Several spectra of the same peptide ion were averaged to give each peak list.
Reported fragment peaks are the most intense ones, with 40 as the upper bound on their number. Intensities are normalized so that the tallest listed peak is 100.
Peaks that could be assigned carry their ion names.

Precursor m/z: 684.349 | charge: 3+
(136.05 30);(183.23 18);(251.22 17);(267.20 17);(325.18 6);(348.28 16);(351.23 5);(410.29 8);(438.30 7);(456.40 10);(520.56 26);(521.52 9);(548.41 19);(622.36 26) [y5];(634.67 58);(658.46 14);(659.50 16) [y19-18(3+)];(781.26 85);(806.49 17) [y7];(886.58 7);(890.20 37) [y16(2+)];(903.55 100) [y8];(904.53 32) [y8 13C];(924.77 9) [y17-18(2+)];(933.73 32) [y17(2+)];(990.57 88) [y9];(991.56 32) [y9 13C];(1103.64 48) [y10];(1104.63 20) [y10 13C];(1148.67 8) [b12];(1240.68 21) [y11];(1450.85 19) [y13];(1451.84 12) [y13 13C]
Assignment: GGASSIQPLHLSPLAEAC(+57.02)SR (90%)
Calculated mass: 2050.0266 Da; Explained intensity: 59%

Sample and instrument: The origin of the sample is Zea mays. These are HCD spectra. Fragment m/z values are accurate only to about 0.5.